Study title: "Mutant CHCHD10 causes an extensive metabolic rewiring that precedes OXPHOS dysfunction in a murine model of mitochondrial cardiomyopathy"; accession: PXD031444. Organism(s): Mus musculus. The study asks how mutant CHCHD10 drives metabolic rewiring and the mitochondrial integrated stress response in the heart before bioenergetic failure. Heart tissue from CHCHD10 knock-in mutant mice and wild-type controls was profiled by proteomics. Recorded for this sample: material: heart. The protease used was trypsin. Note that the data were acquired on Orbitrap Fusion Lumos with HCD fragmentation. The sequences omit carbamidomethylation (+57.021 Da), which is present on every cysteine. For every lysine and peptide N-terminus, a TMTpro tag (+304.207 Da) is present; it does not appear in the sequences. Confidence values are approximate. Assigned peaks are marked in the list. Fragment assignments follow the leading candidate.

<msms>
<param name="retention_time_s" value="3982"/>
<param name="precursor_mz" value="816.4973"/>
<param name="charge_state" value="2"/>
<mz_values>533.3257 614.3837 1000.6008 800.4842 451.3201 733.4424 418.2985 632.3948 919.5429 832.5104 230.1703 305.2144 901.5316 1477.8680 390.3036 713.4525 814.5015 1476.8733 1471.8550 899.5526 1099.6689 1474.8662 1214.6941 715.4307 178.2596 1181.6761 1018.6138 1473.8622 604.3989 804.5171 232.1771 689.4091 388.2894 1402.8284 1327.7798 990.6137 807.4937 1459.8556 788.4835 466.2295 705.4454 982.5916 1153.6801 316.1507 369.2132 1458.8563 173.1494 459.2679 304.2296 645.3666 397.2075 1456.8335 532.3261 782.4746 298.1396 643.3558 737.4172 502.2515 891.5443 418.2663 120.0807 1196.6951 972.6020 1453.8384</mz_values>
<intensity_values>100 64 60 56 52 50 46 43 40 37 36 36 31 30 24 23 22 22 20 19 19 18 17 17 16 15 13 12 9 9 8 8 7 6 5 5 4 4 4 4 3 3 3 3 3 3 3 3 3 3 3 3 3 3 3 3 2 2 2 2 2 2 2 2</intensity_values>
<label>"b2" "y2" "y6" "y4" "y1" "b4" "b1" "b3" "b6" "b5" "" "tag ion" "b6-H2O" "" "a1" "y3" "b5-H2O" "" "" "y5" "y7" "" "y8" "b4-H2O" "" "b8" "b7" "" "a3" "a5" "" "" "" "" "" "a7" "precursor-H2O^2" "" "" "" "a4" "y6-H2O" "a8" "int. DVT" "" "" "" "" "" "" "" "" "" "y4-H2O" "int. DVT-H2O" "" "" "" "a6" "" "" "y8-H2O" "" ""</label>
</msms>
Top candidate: IDVTVSVYK
Match confidence: 99%
PTMs: only the fixed ones | Formula: C63[13C]14H128N12[15N]4O21 | Calculated mass: 1630.9791 Da | Precursor error: +0.6 ppm | Share of listed intensity explained: 78% | Order taken from the database: none